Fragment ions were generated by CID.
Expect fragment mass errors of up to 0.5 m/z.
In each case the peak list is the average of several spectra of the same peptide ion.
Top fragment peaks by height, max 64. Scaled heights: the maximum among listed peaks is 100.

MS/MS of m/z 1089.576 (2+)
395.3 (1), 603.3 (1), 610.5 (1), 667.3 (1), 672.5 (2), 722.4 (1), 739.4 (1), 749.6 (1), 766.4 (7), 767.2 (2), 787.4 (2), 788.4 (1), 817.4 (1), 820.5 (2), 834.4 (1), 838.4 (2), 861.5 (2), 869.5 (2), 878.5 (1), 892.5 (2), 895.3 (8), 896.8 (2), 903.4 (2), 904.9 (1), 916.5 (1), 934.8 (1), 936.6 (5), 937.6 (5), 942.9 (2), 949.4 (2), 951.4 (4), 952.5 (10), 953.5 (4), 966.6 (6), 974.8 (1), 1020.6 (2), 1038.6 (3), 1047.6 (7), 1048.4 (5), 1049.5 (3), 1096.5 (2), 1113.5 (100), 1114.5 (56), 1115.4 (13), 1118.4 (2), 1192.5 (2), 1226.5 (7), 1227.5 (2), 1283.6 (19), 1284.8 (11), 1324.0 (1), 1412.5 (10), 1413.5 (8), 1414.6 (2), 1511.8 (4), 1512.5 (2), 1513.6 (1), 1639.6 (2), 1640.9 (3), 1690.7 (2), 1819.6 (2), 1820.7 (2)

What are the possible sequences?
1. IYYVQVEGIPTQDALEALR | 0.99

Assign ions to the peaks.
1113.5 → y10
1226.5 → y11
1283.6 → y12
1412.5 → y13
1511.8 → y14
1639.6 → y15
820.5 → y15^2
951.4 → y17^2
766.4 → b6
895.3 → b7
952.5 → b8
1690.7 → b15
1047.6 → b9-H2O
953.5 → b8 iso1
1114.5 → y10 iso1
1227.5 → y11 iso1
1413.5 → y13 iso1

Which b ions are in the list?
b6, b7, b8 and b15.

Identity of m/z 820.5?
The ion y15^2 accounts for m/z 820.5: the last 15 residues (QVEGIPTQDALEALR), charge 2+.

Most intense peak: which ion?
The peak at m/z 1113.5 is y10: the last 10 residues (PTQDALEALR), charge 1+.

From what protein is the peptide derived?
Ribosomal large subunit pseudouridine synthase E (rluE, P75966), residues 108 to 126.